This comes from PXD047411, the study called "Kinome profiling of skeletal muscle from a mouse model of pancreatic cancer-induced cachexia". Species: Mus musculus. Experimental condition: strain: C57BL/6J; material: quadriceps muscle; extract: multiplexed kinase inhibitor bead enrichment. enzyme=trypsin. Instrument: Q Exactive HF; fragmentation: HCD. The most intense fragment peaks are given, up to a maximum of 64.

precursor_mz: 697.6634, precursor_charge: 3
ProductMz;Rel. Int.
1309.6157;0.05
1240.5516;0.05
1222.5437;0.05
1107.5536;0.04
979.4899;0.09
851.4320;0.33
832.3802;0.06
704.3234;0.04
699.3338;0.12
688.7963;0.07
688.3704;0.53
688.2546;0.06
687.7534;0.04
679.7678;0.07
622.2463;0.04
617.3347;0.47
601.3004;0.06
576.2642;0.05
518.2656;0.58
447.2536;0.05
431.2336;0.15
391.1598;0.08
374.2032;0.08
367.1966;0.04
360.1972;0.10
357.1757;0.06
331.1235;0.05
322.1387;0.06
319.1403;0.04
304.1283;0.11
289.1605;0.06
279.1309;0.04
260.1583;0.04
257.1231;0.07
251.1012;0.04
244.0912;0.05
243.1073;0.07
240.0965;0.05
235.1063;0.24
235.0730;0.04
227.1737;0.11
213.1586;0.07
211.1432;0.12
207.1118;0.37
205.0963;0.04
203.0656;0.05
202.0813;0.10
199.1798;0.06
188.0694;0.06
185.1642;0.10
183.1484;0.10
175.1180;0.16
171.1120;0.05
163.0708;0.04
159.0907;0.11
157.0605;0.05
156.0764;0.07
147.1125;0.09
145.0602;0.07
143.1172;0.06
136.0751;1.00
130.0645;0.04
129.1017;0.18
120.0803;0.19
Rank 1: AYSSPLYSDQQYAVSAANR
How sure: 0.99
Mods: none; Monoisotopic mass: 2089.9705 Da; Precursor error: -1.0 ppm; Intensity explained: 69%; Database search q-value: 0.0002; Protein: SH3 and cysteine-rich domain-containing protein 3 (Stac3, Q8BZ71); Protein positions: 150-168; Order not shown by the fragments: A1-Y2, S4-Y7, S8-D9
Interpreted peaks: 136.0751: Y immonium, 143.1172: internal-AV-CO, 171.1120: internal-AV, 175.1180: y1, 183.1484: internal-PL-CO, 203.0656: internal-SD, 207.1118: a2, 211.1432: internal-PL, 235.1063: b2, 244.0912: internal-DQ, 251.1012: internal-YS, 257.1231: internal-QQ, 289.1605: y2, 304.1283: b3-H2O, 322.1387: b3, 331.1235: internal-SDQ, 360.1972: y3, 374.2032: internal-PLY, 391.1598: b4-H2O, 431.2336: y4, 518.2656: y5, 576.2642: internal-PLYSD, 601.3004: b6-H2O, 617.3347: y6, 688.3704: y7, 704.3234: internal-PLYSDQ, 851.4320: y8, 979.4899: y9, 1107.5536: y10, 1240.5516: b11, 1309.6157: y12